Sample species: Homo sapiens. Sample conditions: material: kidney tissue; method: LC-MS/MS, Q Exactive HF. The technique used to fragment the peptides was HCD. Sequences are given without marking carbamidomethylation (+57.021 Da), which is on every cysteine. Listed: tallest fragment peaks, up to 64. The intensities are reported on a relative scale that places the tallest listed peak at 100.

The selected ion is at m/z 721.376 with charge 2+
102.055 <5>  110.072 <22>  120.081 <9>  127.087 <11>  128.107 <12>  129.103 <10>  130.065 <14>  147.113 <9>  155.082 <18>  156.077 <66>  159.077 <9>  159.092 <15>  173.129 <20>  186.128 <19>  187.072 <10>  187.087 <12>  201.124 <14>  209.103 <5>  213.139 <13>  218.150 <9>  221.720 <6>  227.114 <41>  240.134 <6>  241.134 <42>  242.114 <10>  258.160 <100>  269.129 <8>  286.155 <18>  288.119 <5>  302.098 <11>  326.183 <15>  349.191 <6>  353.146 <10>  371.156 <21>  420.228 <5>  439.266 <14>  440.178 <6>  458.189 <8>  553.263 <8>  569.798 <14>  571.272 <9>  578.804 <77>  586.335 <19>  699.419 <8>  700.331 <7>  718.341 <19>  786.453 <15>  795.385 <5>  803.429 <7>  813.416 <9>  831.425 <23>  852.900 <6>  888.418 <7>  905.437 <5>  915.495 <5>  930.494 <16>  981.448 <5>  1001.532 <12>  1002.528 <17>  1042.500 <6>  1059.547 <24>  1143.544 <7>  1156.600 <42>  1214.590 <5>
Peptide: WVPGSESLFLVAH [firm]
PTMs: none
Chemical formula: C69H100N16O18
Backbone bonds with an ion: 11 of 12
Source protein: WD repeat-containing protein 20 (WDR20, Q8TBZ3)
Position in protein: 157-169
Protein's organism: Homo sapiens
Ions assigned: 156.077 = y1, 227.114 = y2, 326.183 = y3, 439.266 = y4, 586.335 = y5, 699.419 = y6, 786.453 = y7, 915.495 = y8, 1002.528 = y9, 1059.547 = y10, 1156.600 = y11, 578.804 = y11(2+), 286.155 = b2, 209.103 = y2-18, 569.798 = y11-18(2+), 258.160 = a2, 127.087 = internal PG-28, 155.082 = internal PG, 173.129 = internal SL-28, 201.124 = internal SL, 242.114 = internal PGS, 371.156 = internal PGSE, 458.189 = internal PGSES, 571.272 = internal PGSESL, 102.055 = imm(E), 110.072 = imm(H), 120.081 = imm(F), 159.092 = imm(W)